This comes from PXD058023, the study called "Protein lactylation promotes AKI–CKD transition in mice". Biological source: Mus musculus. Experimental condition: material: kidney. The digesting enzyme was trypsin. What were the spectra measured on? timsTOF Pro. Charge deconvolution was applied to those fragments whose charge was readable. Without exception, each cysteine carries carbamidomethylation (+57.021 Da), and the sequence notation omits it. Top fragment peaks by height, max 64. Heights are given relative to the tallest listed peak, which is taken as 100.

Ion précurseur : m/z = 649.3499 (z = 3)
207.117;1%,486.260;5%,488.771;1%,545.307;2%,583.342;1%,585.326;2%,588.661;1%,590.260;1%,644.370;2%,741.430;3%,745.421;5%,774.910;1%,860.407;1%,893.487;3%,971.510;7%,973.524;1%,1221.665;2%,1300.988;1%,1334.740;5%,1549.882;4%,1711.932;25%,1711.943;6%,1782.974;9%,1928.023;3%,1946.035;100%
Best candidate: YAYK(+86.04)IHLPETVEQLR (confidence 85%) or something else (confidence 15%)
Precursor mass error: -1.6 ppm; Intensity explained: 75%; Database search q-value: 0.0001; Protein match: Peripheral plasma membrane protein CASK (Cask, O70589); Position in protein: 282-296; Neutral mass: 1945.028 Da; Stretches of unproven order: Y3-K4, H6-L7, P8-E9, E12-R15
Peak labels: 1946.04 p, 1782.97 y(14), 971.51 y(8), 1711.94 y(13), 745.42 y(6), 1334.74 y(11), 486.26 y(8)²⁺, 545.31 y(4), 1221.67 y(10), 644.37 y(5), 973.52 p²⁺